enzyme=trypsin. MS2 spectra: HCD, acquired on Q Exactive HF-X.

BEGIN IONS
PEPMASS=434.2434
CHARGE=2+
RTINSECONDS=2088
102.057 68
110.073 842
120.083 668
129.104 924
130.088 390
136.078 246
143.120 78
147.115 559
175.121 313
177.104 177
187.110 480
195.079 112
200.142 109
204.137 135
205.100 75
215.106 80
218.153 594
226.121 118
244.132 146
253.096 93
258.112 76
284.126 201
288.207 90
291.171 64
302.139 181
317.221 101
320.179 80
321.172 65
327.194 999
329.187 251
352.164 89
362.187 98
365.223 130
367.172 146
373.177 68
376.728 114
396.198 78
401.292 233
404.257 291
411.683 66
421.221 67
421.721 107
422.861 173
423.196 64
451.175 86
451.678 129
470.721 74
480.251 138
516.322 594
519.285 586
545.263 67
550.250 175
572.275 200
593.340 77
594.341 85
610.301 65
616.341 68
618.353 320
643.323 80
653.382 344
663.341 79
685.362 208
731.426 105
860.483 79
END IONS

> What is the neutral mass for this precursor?
M = (m/z − 1.00728) × 2 = 866.472 Da.

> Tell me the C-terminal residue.
Arginine, written R.

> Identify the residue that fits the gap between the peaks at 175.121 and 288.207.
The distance between the peaks is 113.086, which fits the residue mass of leucine or isoleucine (L/I), 113.084.

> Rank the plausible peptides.
#1 DVHDIIR (99%)

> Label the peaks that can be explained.
immonium H 110.073, y1+ 175.121, a2+ 187.110, b2+ 215.106, y2+ 288.207, y5++ 327.194, b3+ 352.164, y6++ 376.728, y3+ 401.292, y4+ 516.322, y5+ 653.382

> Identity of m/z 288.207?
The ion y2+ gives the peak at m/z 288.207; it corresponds to the last 2 residues (IR), charge 1+.

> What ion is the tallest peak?
m/z 327.194 is identified as y5++, representing the last 5 residues (HDIIR), charge 2+.